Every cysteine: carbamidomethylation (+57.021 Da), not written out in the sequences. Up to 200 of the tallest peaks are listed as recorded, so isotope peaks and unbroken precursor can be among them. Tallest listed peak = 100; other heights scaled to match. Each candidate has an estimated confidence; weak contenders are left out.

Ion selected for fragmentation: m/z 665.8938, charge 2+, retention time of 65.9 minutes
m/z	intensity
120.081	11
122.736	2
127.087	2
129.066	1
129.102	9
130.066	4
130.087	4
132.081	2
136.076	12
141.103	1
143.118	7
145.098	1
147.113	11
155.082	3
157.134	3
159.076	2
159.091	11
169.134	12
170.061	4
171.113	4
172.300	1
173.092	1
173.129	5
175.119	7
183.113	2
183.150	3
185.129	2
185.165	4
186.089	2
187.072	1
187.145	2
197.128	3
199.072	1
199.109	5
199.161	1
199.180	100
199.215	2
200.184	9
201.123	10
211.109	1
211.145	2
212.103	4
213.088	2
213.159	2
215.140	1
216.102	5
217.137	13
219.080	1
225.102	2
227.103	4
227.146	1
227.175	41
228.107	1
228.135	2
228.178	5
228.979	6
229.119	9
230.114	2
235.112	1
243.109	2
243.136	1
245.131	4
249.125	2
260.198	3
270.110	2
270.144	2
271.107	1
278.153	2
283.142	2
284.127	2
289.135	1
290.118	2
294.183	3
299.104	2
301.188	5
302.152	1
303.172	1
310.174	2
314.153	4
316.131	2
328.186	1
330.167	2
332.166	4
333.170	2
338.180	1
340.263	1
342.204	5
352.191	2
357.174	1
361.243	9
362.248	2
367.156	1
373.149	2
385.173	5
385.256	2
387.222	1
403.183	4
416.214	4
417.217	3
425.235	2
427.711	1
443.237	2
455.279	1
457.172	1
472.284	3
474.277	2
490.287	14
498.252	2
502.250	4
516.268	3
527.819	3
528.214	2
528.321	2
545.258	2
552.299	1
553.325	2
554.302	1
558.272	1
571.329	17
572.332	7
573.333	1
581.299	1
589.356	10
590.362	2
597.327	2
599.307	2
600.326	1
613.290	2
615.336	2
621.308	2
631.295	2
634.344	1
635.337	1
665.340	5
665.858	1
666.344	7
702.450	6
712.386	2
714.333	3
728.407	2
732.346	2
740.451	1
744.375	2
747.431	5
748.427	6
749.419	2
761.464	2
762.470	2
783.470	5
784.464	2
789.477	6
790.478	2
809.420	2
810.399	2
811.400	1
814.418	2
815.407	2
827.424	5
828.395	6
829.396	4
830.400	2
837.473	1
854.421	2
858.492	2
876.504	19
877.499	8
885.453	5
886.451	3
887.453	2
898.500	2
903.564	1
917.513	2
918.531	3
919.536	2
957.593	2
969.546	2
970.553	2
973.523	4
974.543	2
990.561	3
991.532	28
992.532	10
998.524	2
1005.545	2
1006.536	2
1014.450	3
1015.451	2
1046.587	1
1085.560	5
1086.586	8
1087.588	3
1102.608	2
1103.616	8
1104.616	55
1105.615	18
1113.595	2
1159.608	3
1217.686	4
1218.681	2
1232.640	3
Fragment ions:
ion	m/z
y1-H2O+	129.102
y1-NH3+	130.087
y1+	147.113
SL-CO internal	173.129
SL-H2O internal	183.113
LV-CO internal	185.165
TL-CO internal	187.145
TL-H2O internal	197.128
a2+	199.180
a2+ 13C	200.184
SL internal	201.123
LV internal	213.159
TL internal	215.140
b2+	227.175
b2+ 13C	228.178
LD internal	229.119
y2+	260.198
VET internal	330.167
b3+	340.263
ILD internal	342.204
y3+	361.243
y3+ 13C	362.248
SSLV internal	387.222
LDSS internal	403.183
y4+	490.287
y5+	589.356
y5+ 13C	590.362
y7+	789.477
y7+ 13C	790.478
y8-H2O+	858.492
y8+	876.504
b9+	970.553
y9-H2O+	973.523
y9+	991.532
y9+ 13C	992.532
y10+	1104.616
y10+ 13C	1105.615
Best match: LILDSSLVETLK
Confidence: very strong
PTMs: none
Stretches of unproven order: S6-L7

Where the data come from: Sample conditions: organism: Metallosphaera javensis; material: whole cells; treatment: none (host monoculture). Proteins were proteolysed with trypsin. MS instrument: Orbitrap Exploris 480 | fragmentation: HCD.